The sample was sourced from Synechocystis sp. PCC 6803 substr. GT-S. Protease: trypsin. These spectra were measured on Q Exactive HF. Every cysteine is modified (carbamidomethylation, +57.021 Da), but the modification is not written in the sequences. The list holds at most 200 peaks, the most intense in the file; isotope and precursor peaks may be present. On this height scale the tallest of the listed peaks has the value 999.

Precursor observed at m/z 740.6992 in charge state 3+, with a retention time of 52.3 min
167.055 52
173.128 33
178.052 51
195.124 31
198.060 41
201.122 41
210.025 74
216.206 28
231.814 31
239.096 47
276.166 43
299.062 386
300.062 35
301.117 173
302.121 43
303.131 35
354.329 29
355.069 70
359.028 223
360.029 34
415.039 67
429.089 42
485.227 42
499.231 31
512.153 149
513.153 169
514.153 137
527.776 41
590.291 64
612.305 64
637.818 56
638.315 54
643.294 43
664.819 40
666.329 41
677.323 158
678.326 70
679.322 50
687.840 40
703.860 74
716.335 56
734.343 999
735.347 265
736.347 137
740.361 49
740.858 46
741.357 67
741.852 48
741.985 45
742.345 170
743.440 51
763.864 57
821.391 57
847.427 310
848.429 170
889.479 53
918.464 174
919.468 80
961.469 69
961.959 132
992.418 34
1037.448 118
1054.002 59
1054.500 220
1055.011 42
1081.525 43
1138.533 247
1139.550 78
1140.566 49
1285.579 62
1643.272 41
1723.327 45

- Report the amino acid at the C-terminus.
  Arginine [R].

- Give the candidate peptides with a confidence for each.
  LGQNSNFHALGYALGSANETR
Estimated confidence: high

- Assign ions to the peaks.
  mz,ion
276.166,y(2)
485.227,b(9)++
590.291,y(5)
643.294,b(12)-NH3++
677.323,y(6)
678.326,y(6) isotope
716.335,y(7)-H2O
734.343,y(7)
735.347,y(7) isotope
736.347,y(7) 2nd isotope
763.864,b(15)-NH3++
847.427,y(8)
848.429,y(8) isotope
918.464,y(9)
919.468,y(9) isotope
961.469,y(18)++
1054.002,y(20)++
1081.525,y(10)
1138.533,y(11)
1139.550,b(11)
1285.579,b(12)-NH3

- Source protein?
  Slr0909 protein (slr0909, Q55375), residues 255 to 275.

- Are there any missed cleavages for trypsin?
  No missed sites.

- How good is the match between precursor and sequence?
  The error is +1.7 ppm relative to the theoretical m/z of 740.6979.

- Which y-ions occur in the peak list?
  y2, y5, y6, y7, y8, y9, y10, y11, y18 and y20.